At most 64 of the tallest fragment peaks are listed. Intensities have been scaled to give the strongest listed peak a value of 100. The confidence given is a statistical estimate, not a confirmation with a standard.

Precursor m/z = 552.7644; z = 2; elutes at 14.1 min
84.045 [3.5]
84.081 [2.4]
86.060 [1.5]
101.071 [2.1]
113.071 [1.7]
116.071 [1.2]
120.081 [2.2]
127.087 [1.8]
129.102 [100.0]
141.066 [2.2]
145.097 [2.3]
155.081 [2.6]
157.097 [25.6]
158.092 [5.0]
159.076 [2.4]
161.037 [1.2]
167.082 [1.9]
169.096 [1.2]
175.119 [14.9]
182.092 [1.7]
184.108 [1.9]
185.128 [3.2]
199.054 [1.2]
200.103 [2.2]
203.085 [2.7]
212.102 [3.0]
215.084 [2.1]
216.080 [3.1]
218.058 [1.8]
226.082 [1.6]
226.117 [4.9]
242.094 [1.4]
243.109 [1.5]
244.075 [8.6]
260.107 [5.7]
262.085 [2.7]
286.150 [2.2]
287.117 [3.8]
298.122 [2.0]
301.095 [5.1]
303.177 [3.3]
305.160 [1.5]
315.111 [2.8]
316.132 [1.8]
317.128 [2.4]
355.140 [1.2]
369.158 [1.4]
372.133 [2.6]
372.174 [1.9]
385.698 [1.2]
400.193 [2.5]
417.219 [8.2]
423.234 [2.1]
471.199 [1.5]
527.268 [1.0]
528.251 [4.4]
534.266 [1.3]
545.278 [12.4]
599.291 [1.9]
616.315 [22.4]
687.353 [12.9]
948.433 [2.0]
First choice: GVCGTAAQNQR (prob. 99%)
Molecular formula: C42H73N17O16S; Calculated mass: 1103.5142 Da; Precursor error: +0.1 ppm; Explained intensity: 79%; Backbone bonds with an ion: 9 of 10; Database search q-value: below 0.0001; Protein: GAF domain protein (BG04_1799, A0A0B6ARN4); Location: 82-92; Measured neutral mass: 1103.514 Da
Peak assignments:
84.045: imm Q-NH3
101.071: imm Q
129.102: a2
141.066: internal-GT-H2O
157.097: b2
158.092: y1-NH3
159.076: internal-GT
161.037: internal-CG
175.119: y1
200.103: internal-AQ
203.085: internal-VC
242.094: b3-H2O
243.109: internal-QN
244.075: internal-CGT-H2O
260.107: b3
262.085: internal-CGT
286.150: y2-NH3
303.177: y2
317.128: b4
385.698: y7-H2O^2
400.193: y3-NH3
417.219: y3
471.199: b6-H2O
527.268: y4-H2O
528.251: y4-NH3
545.278: y4
599.291: y5-NH3
616.315: y5
687.353: y6
948.433: y9

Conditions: Organism(s): Priestia megaterium NBRC 15308 = ATCC 14581. Conditions of this sample: strain: NBRC 15308 (ATCC 14581). The sample was digested using trypsin. MS used: Q Exactive.